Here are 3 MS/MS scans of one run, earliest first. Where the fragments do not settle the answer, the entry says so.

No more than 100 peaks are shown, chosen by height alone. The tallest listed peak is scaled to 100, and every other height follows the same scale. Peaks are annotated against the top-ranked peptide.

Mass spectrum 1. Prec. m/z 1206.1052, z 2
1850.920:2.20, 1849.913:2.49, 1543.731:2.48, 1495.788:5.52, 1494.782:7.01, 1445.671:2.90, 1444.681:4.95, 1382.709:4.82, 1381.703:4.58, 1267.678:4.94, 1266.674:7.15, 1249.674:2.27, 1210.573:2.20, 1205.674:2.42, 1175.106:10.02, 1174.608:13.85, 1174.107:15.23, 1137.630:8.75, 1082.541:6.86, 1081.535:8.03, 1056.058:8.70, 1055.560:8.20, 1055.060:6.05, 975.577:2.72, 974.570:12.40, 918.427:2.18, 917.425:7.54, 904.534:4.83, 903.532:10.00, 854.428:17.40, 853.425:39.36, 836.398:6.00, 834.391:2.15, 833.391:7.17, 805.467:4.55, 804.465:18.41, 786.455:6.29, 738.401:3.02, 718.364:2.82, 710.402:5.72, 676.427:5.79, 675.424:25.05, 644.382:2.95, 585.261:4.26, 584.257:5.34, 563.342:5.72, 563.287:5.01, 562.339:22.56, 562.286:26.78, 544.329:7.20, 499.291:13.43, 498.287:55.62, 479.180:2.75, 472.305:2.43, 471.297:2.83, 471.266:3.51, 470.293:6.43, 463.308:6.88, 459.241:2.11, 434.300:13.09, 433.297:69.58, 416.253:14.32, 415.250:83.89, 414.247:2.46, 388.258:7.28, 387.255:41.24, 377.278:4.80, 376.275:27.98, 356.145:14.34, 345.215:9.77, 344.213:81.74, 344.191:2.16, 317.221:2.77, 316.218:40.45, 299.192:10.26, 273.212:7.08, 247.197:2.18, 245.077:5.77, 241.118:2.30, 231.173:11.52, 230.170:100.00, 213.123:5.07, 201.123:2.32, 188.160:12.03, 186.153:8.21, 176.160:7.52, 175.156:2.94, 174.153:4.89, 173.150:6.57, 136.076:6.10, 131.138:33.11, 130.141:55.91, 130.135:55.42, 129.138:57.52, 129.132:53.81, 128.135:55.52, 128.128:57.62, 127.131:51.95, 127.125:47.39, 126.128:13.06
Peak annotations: 376.275 = y1 +K[+229.1629]; 433.297 = y2 +G; 562.339 = y3 +E; 675.424 = y4 +I; 804.465 = y5 +E; 903.532 = y6 +V; 974.570 = y7 +A; 1137.630 = y8 +Y; 1266.674 = y9 +E; 1381.703 = y10 +D; 1494.782 = y11 +I; 1849.913 = y14 +PE[+14.0157]D; 344.213 = b1 +[+229.1629]-N; 415.250 = b2 +A; 562.286 = b3 +M[+15.9949]; 917.425 = b6 +PE[+14.0157]D; 544.329 = y3-18; 786.455 = y5-18; 498.287 = b3-64; 738.401 = b5-64; 853.425 = b6-64; 1081.535 = b8-64; 1210.573 = b9-64; 1444.681 = b11-64; 316.218 = a1; 387.255 = a2; 1174.107 = precursor-64^2; 213.123 = internal PE[+14.0157]-28; 241.118 = internal PE[+14.0157]; 245.077 = internal DE; 356.145 = internal PE[+14.0157]D; 479.180 = internal DEYA; 584.257 = internal PE[+14.0157]DID; 136.076 = Imm-Y; 230.170 = tag ion; 126.128 = reporter ion; 127.125 = reporter ion; 127.131 = reporter ion; 128.128 = reporter ion; 128.135 = reporter ion; 129.132 = reporter ion; 129.138 = reporter ion; 130.135 = reporter ion; 130.141 = reporter ion; 131.138 = reporter ion; 231.173 = tag ion 13C; 317.221 = a1 13C; 345.215 = b1 13C; 377.278 = y1 13C; 388.258 = a2 13C; 416.253 = b2 13C; 434.300 = y2 13C; 499.291 = b3-64 13C; 563.287 = b3 13C; 563.342 = y3 13C; 585.261 = internal PE[+14.0157]DID 13C; 676.427 = y4 13C; 805.467 = y5 13C; 854.428 = b6-64 13C; 904.534 = y6 13C; 918.427 = b6 13C; 975.577 = y7 13C; 1082.541 = b8-64 13C; 1174.608 = precursor-64^2 13C; 1175.106 = precursor-64^2 13C2; 1267.678 = y9 13C; 1382.709 = y10 13C; 1495.788 = y11 13C; 1850.920 = y14 13C
Assignment: [+229.1629]-NAM[+15.9949]PE[+14.0157]DIDEYAVEIEGK[+229.1629]
Posterior probability: 85%
Competing matches: none close
Elemental formula: C99[13C]8H169N21[15N]2O37S; Error: -0.9 ppm; Backbone bonds with an ion: 14 of 16; From protein: Titin (Ttn, A2ASS6)

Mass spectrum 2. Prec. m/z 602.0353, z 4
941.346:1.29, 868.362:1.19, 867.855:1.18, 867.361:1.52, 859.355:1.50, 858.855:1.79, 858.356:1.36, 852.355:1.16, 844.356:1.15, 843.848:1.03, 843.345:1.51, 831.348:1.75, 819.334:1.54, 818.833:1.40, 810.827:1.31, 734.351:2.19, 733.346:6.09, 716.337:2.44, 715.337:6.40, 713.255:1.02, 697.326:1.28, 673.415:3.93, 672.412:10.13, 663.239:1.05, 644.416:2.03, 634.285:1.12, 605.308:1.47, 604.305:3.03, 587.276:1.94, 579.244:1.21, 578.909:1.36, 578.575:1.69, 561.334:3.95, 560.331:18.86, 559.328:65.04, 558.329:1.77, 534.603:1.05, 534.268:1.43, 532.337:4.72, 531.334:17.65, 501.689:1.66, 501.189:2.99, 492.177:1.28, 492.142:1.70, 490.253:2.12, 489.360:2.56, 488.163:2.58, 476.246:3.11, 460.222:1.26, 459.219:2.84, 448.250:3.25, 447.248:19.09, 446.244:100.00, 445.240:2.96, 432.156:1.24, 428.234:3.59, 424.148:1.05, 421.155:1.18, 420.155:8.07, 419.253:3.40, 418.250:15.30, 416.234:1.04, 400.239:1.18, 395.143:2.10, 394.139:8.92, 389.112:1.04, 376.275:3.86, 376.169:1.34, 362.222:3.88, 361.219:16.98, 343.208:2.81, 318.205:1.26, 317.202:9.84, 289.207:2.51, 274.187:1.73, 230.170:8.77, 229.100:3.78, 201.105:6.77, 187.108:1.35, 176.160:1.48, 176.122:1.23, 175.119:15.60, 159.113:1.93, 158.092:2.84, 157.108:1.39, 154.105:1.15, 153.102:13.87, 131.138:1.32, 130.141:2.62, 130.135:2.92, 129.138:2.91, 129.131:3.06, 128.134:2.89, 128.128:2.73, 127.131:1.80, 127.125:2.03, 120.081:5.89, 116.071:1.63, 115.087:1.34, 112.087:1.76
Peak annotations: 175.119 = y1 +R; 274.187 = y2 +V; 361.219 = y3 +S; 476.246 = y4 +D; 604.305 = y5 +Q; 733.346 = y6 +E; 818.833 = y14^2; 867.361 = y15^2 +P; 317.202 = b1 +[+229.1629]-S; 446.244 = b2 +E; 559.328 = b3 +I; 672.412 = b4 +I; 157.108 = y1-18; 158.092 = y1-17; 343.208 = y3-18; 459.219 = y4-17; 587.276 = y5-17; 715.337 = y6-18; 858.356 = y15-18^2; 428.234 = b2-18; 289.207 = a1; 418.250 = a2; 531.334 = a3; 644.416 = a4; 159.113 = internal SV-28; 187.108 = internal SV; 201.105 = internal PM-28; 229.100 = internal PM; 376.169 = internal PMF; 112.087 = Imm-R-17; 120.081 = Imm-F; 230.170 = tag ion; 127.125 = reporter ion; 127.131 = reporter ion; 128.128 = reporter ion; 128.134 = reporter ion; 129.131 = reporter ion; 129.138 = reporter ion; 130.135 = reporter ion; 130.141 = reporter ion; 131.138 = reporter ion; 176.122 = y1 13C; 318.205 = b1 13C; 362.222 = y3 13C; 419.253 = a2 13C; 447.248 = b2 13C; 448.250 = b2 13C2; 460.222 = y4-17 13C; 532.337 = a3 13C; 560.331 = b3 13C; 561.334 = b3 13C2; 605.308 = y5 13C; 673.415 = b4 13C; 716.337 = y6-18 13C; 734.351 = y6 13C; 819.334 = y14^2 13C; 858.855 = y15-18^2 13C; 859.355 = y15-18^2 13C2
Assignment: [+229.1629]-SEIIPMFSNLASDEQDSVR and a calcium ion in place of two protons (+37.947 Da), position not fixed by the fragments
Posterior probability: 90%
Competing matches: none close
From protein: Serine/threonine-protein phosphatase 2A 65 kDa regulatory subunit A alpha isoform (Ppp2r1a, Q76MZ3)

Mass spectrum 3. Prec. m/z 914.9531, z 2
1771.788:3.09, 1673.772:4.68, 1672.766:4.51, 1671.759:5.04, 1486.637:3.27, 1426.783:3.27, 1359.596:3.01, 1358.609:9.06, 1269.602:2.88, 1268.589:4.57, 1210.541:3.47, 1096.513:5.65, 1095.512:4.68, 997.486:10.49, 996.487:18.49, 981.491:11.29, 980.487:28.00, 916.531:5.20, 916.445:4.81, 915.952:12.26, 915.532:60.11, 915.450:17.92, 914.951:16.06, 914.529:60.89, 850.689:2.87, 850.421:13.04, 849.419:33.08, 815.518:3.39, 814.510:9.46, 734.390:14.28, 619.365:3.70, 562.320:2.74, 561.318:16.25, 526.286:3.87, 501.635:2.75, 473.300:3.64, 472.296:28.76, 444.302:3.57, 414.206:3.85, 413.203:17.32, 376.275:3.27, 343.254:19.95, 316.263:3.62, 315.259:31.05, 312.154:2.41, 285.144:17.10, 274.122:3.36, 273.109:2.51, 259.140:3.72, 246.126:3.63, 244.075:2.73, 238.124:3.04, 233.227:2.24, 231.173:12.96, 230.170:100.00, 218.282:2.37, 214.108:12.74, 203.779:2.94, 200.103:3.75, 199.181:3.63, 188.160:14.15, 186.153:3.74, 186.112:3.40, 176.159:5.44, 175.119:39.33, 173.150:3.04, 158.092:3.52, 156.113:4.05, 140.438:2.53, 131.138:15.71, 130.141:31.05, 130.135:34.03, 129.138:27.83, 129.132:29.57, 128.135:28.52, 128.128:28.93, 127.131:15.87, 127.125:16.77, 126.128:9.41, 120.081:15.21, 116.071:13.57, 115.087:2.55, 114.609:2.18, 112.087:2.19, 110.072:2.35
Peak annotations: 175.119 = y1 +R; 561.318 = y4 +C[+57.0215]LL; 980.487 = y7 +FE[+14.0157]E; 1095.512 = y8 +D; 1210.541 = y9 +D; 343.254 = b1 +[+229.1629]-I; 472.296 = b2 +E; 619.365 = b3 +F; 734.390 = b4 +D; 849.419 = b5 +D; 996.487 = b6 +F; 1268.589 = b8 +E[+14.0157]E; 158.092 = y1-17; 315.259 = a1; 444.302 = a2; 914.951 = precursor^2; 246.126 = internal C[+57.0215]L-28; 273.109 = internal E[+14.0157]E; 274.122 = internal C[+57.0215]L; 112.087 = Imm-R-17; 120.081 = Imm-F; 230.170 = tag ion; 126.128 = reporter ion; 127.125 = reporter ion; 127.131 = reporter ion; 128.128 = reporter ion; 128.135 = reporter ion; 129.132 = reporter ion; 129.138 = reporter ion; 130.135 = reporter ion; 130.141 = reporter ion; 131.138 = reporter ion; 231.173 = tag ion 13C; 316.263 = a1 13C; 473.300 = b2 13C; 562.320 = y4 13C; 850.421 = b5 13C; 915.450 = precursor^2 13C; 915.952 = precursor^2 13C2; 981.491 = y7 13C; 997.486 = b6 13C; 1096.513 = y8 13C; 1269.602 = b8 13C
Assignment: [+229.1629]-IEFDDFE[+14.0157]EC[+57.0215]LLR
Posterior probability: 45%
Competing matches: [+229.1629]-IEFDDFEE[+14.0157]C[+57.0215]LLR (45%)
Same sequence; the site is what is uncertain.
From protein: NADH dehydrogenase [ubiquinone] iron-sulfur protein 5 (Ndufs5, Q99LY9)

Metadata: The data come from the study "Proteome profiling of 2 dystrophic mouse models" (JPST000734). Sample from Mus musculus. Muscle cryosections lysed in SDS, filter-aided digestion with trypsin, TMT10plex labelling, IPG-IEF pH 3.7-4.9 peptide fractionation; nanoLC C18 with DMSO/formic acid gradient, Q Exactive data-dependent top-5 HCD. Experimental condition: strain: C57BL/6 background; material: tibialis anterior muscle; health: mixed: healthy and Duchenne muscular dystrophy models; time: 16 weeks of age; multiplexed genotypes: wild type, mdx, mdx52 (3 mice each); fraction: IEF fraction 10. Digested with trypsin. Fragment spectra were generated by HCD and measured on Q Exactive.